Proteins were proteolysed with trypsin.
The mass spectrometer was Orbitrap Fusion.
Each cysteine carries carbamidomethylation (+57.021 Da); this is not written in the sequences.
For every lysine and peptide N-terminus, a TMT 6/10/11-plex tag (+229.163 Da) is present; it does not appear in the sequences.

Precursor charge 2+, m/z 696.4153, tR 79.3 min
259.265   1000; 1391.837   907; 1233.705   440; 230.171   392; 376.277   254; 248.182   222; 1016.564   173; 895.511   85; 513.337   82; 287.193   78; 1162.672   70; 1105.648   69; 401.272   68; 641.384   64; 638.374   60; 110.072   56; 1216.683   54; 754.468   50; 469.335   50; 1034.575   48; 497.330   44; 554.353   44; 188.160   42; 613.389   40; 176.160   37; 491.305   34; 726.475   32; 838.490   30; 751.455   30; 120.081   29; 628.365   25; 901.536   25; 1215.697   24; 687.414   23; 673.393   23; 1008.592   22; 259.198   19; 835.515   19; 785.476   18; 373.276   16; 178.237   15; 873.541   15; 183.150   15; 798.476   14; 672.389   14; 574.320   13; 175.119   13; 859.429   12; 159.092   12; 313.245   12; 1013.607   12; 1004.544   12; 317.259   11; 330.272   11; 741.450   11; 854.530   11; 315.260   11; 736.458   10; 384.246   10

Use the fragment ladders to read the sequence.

The precursor ion (m/z 696.4153, charge 2+) has a neutral mass of 1390.816 Da.

We read the y series from the C-terminus, starting from water plus a proton (19.018):
y1 376.277: +357.259 = K(+229.16)
y2 491.305: +115.028 = D
y3 638.374: +147.069 = F
y4 751.455: +113.081 = L/I
y5 838.490: +87.035 = S
y6 895.511: +57.021 = G
y7 1008.592: +113.081 = L/I
y8 1105.648: +97.056 = P
Subtracting the last y ion from MH+: 286.18 = G with the terminal +229.16

b series, reading in from the N-terminus, initial value a proton (1.007):
b1 287.193: +286.186 = G with the terminal +229.16
b2 384.246: +97.053 = P
b3 497.330: +113.084 = L/I
b4 554.353: +57.023 = G
b5 641.384: +87.031 = S
b6 754.468: +113.084 = L/I
b7 901.536: +147.068 = F
b8 1016.564: +115.028 = D
Spacing between the final b ion and MH+ minus water: 357.25 = K(+229.16)

Assigned peptide GPLGSLFDK, theoretical mass 1390.823 Da. These steps cannot tell L from I.

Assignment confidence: confident, 99%
Annotation:
imm(F): 120.081
tag ion: 230.171
a1: 259.198
b1: 287.193
y1: 376.277
b2: 384.246
a3: 469.335
y2: 491.305
b3: 497.330
b4: 554.353
a5: 613.389
y3: 638.374
b5: 641.384
parent-H2O(2+): 687.414
a6: 726.475
b6-H2O: 736.458
y4: 751.455
b6: 754.468
y5: 838.490
a7: 873.541
y6: 895.511
b7: 901.536
y7: 1008.592
b8: 1016.564
y8: 1105.648
parent: 1391.837